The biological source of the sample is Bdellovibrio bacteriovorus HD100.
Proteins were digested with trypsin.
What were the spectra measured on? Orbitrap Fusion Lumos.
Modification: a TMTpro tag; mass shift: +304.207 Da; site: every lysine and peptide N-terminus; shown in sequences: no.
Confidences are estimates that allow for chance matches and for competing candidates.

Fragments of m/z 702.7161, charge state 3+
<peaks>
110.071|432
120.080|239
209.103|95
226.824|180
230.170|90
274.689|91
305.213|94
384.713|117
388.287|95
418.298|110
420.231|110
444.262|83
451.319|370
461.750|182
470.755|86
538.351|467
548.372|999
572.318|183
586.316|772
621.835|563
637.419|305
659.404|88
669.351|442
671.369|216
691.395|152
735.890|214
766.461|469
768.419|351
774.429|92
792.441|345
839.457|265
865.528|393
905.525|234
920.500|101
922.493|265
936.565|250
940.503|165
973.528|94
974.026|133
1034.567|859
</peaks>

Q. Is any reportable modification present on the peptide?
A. No, none to report.

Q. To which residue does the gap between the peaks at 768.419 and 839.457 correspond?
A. The two peaks differ by 71.038; this matches alanine (A), residue mass 71.037.

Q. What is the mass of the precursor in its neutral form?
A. Subtract 1.00728 from the m/z and multiply the result by 3: 2105.126 Da.

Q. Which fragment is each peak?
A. 451.32 y_1 | 548.37 y_2 | 274.69 y_2++ | 920.50 y_5 | 669.35 b_4 | 768.42 b_5 | 839.46 b_6 | 940.50 b_7 | 659.40 y_3-H2O | 922.49 b_7-H2O | 120.08 imm. F | 305.21 cleaved tag

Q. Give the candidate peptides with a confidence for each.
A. GYSGVATFVNEEPK 0.99
Probably mixed in: LSGETLEHAVEVSK (3+, m/z 703.07): 538.35 y_2 | 637.42 y_3 | 691.40 b_4 | 766.46 y_4 | 792.44 b_5 | 865.53 y_5 | 905.53 b_6 | 936.57 y_6 | 1034.57 b_7